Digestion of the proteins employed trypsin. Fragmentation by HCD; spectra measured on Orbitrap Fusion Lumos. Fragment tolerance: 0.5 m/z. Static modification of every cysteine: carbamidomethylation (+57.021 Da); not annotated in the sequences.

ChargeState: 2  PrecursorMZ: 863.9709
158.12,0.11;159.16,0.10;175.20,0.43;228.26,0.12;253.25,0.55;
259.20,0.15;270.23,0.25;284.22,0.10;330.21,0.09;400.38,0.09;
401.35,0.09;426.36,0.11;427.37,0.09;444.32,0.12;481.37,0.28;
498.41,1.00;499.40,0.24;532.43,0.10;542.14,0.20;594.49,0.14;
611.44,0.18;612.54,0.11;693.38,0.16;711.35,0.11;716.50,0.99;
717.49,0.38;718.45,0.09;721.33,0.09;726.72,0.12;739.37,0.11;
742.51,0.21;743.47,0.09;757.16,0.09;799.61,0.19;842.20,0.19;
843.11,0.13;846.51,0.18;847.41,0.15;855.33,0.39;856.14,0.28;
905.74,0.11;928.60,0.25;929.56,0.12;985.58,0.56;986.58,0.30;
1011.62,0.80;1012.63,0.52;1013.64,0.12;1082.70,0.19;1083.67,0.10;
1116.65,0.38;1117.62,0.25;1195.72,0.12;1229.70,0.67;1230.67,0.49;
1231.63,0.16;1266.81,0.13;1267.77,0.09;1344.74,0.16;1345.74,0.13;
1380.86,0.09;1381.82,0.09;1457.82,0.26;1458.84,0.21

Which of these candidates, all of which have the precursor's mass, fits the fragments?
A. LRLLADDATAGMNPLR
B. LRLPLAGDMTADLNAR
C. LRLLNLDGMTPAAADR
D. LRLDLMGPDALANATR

Option: D; peptide: LRLDLMGPDALANATR. Ion types: b and y; matched: 6 for A, 6 for B, 7 for C and 21 for D.

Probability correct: 99%
Fragment matches:
* 158.12 = y1-NH3
* 175.20 = y1
* 253.25 = b2-NH3
* 259.20 = y2-NH3
* 270.23 = b2
* 330.21 = y3-NH3
* 444.32 = y4-NH3
* 481.37 = b4-NH3
* 498.41 = b4
* 499.40 = b4 iso1
* 532.43 = y5
* 594.49 = b5-NH3
* 611.44 = b5
* 716.50 = y7
* 717.49 = y7 iso1
* 742.51 = b6
* 743.47 = b6 iso1
* 799.61 = b7
* 855.33 = parent-H2O(2+)
* 928.60 = y9
* 929.56 = y9 iso1
* 985.58 = y10
* 986.58 = y10 iso1
* 1011.62 = b9
* 1012.63 = b9 iso1
* 1082.70 = b10
* 1083.67 = b10 iso1
* 1116.65 = y11
* 1117.62 = y11 iso1
* 1195.72 = b11
* 1229.70 = y12
* 1230.67 = y12 iso1
* 1266.81 = b12
* 1267.77 = b12 iso1
* 1344.74 = y13
* 1345.74 = y13 iso1
* 1380.86 = b13
* 1381.82 = b13 iso1
* 1457.82 = y14
* 1458.84 = y14 iso1